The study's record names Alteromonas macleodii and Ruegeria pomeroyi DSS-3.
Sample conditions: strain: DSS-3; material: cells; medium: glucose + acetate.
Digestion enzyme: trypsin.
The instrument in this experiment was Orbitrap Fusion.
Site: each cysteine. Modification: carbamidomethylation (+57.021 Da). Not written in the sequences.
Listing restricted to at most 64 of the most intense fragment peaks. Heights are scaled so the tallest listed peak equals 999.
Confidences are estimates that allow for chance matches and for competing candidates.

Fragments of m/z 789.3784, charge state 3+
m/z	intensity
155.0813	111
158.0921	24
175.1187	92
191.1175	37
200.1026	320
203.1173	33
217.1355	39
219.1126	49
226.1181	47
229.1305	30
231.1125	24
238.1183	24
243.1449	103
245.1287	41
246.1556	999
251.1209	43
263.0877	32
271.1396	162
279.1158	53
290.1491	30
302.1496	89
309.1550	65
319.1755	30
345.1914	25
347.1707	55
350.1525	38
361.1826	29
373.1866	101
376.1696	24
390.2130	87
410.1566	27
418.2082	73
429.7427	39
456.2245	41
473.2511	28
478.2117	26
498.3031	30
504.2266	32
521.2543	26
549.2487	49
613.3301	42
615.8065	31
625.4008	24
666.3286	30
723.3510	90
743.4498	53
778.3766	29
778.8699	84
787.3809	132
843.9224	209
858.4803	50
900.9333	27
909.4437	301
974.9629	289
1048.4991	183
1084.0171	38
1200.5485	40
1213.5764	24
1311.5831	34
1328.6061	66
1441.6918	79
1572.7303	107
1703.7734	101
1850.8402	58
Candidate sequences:
- AGAAFMMIQNTGAEDDRLIDAR: firm, 99%
Molecular formula: C98H160N30O34S2 | Theoretical neutral mass: 2365.1155 Da | Error: -0.9 ppm | Backbone bonds with an ion: 14 of 21 | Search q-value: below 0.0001 | Precursor neutral mass: 2365.113 Da
Annotated peaks: 246.16 -> y2, 200.10 -> b3, 909.44 -> y16^2, 974.96 -> y17^2, 843.92 -> y15^2, 1048.50 -> y18^2, 271.14 -> b4, 787.38 -> y14^2, 243.14 -> a4, 175.12 -> y1, 723.35 -> y13^2, 390.21 -> a5, 778.87 -> y14-NH3^2, 418.21 -> b5, 347.17 -> int GAAF, 743.45 -> y6, 279.12 -> int FM, 858.48 -> y7, 549.25 -> b6, 219.11 -> int AF, 251.12 -> int FM-CO, 429.74 -> y7^2, 1084.02 -> y19^2, 350.15 -> int AFM, 191.12 -> int AF-CO, 504.23 -> int MMIQ, 263.09 -> int MM, 615.81 -> y11^2, 666.33 -> y12^2, 290.15 -> int AAF, 498.30 -> int DRLI, 229.13 -> y2-NH3, 778.38 -> y14-H2O^2, 361.18 -> y3, 410.16 -> int FMM, 900.93 -> y16-NH3^2, 521.25 -> a6, 158.09 -> y1-NH3, 376.17 -> int MMI, 1213.58 -> y11-NH3